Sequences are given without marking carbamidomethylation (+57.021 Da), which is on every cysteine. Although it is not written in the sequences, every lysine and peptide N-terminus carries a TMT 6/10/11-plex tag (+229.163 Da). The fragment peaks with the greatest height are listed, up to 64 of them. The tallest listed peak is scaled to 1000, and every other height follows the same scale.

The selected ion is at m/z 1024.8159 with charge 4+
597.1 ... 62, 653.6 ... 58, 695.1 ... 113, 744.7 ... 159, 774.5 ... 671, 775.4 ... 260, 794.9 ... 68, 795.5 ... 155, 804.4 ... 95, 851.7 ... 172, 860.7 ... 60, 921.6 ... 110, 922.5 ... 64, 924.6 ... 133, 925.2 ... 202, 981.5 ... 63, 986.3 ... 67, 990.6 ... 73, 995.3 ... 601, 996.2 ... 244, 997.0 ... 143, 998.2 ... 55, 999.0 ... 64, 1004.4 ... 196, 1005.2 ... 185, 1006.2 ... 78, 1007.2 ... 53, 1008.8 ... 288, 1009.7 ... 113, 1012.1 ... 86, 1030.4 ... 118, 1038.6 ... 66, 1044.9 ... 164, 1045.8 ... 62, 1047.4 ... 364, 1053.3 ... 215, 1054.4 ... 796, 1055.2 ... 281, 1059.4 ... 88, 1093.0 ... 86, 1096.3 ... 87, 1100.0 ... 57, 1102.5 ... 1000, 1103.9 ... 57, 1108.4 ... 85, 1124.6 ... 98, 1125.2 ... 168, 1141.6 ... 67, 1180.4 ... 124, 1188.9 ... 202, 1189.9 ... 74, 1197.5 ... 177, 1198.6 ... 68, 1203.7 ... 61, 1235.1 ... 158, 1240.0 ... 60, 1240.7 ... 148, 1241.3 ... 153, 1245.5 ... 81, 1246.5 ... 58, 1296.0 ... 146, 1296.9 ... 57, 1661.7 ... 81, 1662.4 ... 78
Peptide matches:
1) VHLGCLGIILTVTLQCVPQFHLQETSFPSTLK selected as M+1 (prob. 0.80)
Neutral mass: 4095.234 Da (M+1 peak)
Fragment matches: 597.1 is b9(2+) | 653.6 is b10(2+) | 774.5 is y5 | 775.4 is y5 13C | 804.4 is b13(2+) | 860.7 is b14(2+) | 921.6 is y6 | 922.5 is y6 13C | 924.6 is b15(2+) | 990.6 is y7-H2O | 995.3 is y15(2+) | 1008.8 is y7 | 1009.7 is y7 13C | 1044.9 is y16(2+) | 1054.4 is b17(2+) | 1102.5 is b18(2+) | 1124.6 is y17(2+) | 1188.9 is y18(2+) | 1245.5 is y19(2+) | 1296.0 is y20(2+) | 1661.7 is b27(2+)

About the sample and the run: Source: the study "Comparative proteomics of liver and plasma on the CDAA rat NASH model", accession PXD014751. The sample material stems from Rattus norvegicus. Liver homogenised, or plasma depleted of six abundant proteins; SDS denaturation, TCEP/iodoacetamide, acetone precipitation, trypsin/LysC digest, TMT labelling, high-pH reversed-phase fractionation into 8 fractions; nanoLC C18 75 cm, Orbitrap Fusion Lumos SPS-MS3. The digesting enzyme was trypsin. The instrument in this experiment was Orbitrap Fusion Lumos; ions were fragmented by CID. The fragment scans are low resolution (about ±0.5 m/z).